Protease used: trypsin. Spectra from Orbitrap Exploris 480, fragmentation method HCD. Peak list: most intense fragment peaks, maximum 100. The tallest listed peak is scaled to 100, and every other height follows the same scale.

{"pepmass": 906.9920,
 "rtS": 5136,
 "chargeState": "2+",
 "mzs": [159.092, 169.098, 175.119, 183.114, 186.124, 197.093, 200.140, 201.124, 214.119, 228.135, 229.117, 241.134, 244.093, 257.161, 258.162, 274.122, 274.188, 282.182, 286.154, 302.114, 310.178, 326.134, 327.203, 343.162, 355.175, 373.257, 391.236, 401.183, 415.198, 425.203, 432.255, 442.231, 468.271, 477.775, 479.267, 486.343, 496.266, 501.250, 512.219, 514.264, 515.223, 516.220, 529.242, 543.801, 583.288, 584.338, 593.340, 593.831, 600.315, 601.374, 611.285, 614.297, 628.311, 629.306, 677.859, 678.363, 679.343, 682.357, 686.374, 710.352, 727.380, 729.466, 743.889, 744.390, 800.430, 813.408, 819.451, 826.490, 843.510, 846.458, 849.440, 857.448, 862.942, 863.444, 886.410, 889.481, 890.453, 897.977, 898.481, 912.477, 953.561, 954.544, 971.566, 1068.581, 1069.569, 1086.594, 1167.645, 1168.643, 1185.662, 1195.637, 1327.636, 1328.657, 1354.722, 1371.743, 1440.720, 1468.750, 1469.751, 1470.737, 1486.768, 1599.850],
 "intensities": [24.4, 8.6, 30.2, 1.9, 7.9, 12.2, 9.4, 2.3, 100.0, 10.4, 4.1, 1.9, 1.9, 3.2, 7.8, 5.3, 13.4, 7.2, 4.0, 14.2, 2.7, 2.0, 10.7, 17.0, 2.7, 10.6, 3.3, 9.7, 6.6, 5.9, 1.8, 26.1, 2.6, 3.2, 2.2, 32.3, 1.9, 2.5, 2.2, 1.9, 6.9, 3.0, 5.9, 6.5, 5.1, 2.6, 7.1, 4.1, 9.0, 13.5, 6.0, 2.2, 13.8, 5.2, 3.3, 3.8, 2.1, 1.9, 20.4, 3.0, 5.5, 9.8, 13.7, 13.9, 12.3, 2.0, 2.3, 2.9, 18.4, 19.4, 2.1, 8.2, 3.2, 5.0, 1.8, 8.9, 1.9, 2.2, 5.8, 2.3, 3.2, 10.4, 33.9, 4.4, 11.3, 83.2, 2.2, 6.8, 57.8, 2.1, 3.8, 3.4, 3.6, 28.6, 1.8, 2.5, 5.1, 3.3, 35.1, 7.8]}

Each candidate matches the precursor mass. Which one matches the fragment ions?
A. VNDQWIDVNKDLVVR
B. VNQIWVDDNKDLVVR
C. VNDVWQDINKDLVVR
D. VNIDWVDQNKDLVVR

Choose D, VNIDWVDQNKDLVVR. Ion matches (b and y): 13 for A, 13 for B, 14 for C and 26 for D.

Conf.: 0.90
Explained peaks: 175.119 is y(1); 274.188 is y(2); 373.257 is y(3); 486.343 is y(4); 601.374 is y(5); 729.466 is y(6); 843.510 is y(7); 971.566 is y(8); 1086.594 is y(9); 543.801 is y(9) 2+; 1185.662 is y(10); 593.340 is y(10) 2+; 1371.743 is y(11); 686.374 is y(11) 2+; 1486.768 is y(12); 743.889 is y(12) 2+; 1599.850 is y(13); 800.430 is y(13) 2+; 857.448 is y(14) 2+; 214.119 is b(2); 327.203 is b(3); 442.231 is b(4); 628.311 is b(5); 727.380 is b(6); 1327.636 is b(11); 1440.720 is b(12); 257.161 is y(2)-NH3; 584.338 is y(5)-NH3; 953.561 is y(8)-H2O; 954.544 is y(8)-NH3; 477.775 is y(8)-NH3 2+; 1068.581 is y(9)-H2O; 1069.569 is y(9)-NH3; 1167.645 is y(10)-H2O; 1168.643 is y(10)-NH3; 1354.722 is y(11)-NH3; 677.859 is y(11)-NH3 2+; 1468.750 is y(12)-H2O; 1469.751 is y(12)-NH3; 197.093 is b(2)-NH3; 310.178 is b(3)-NH3; 425.203 is b(4)-NH3; 611.285 is b(5)-NH3; 710.352 is b(6)-NH3; 186.124 is a(2); 600.315 is a(5); 897.977 is precursor-H2O 2+; 898.481 is precursor-NH3 2+; 200.140 is int NI-CO; 201.124 is int ID-CO; 228.135 is int NI; 229.117 is int ID; 244.093 is int DQ; 258.162 is int WV-CO; 274.122 is int DW-CO; 286.154 is int WV; 302.114 is int DW; 343.162 is int NID; 401.183 is int DWV; 415.198 is int IDW; 514.264 is int IDWV; 529.242 is int NIDW; 159.092 is immonium W; 678.363 is y(11)-NH3 2+ isotope; 744.390 is y(12) 2+ isotope